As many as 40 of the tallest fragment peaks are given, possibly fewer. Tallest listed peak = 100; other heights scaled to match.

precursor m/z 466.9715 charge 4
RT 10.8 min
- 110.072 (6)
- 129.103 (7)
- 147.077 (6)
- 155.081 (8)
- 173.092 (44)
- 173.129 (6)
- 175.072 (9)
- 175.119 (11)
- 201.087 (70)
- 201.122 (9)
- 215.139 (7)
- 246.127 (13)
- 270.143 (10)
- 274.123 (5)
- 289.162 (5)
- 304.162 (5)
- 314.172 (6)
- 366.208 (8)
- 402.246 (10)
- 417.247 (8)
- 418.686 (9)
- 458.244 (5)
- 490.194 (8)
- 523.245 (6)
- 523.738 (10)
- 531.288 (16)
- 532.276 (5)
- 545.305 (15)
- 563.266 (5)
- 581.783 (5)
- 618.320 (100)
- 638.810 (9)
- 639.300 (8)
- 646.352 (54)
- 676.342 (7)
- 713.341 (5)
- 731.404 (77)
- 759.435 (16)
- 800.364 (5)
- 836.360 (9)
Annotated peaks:
- 175.119: y1 +R
- 304.162: y2 +E
- 836.360: y6
- 418.686: y6^2
- 581.783: y9^2 +VQV
- 638.810: y10^2 +N
- 274.123: b2 +C(+57.02)I
- 490.194: b4 +DT
- 523.245: y8-H2O^2
- 523.738: y8-NH3^2
- 639.300: b11-H2O^2
- 246.127: a2
- 110.072: imm H
Proposed sequence: C(+57.02)IDTVNVQVHEEHER
P(correct): 99%
Mods: carbamidomethylation on C1 | Calculated mass: 1863.8534 Da | Precursor mass error: +1.9 ppm | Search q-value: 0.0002 | Neutral mass: 1863.857 Da | Order not fixed by the main ion series: C1-I2, D3-T4, V7-V9, H10-H13
Probable second peptide in the scan: AEISELNR (2+), giving b2 201.087, y2 289.162, b3 314.172, y3 402.246, y4 531.288, y5 618.320, y6 731.404

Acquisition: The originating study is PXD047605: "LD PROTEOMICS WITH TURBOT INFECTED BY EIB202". The sample was taken from Scophthalmus maximus. The peptides result from digestion with trypsin. Spectra were acquired by HCD fragmentation; the instrument was Q Exactive HF.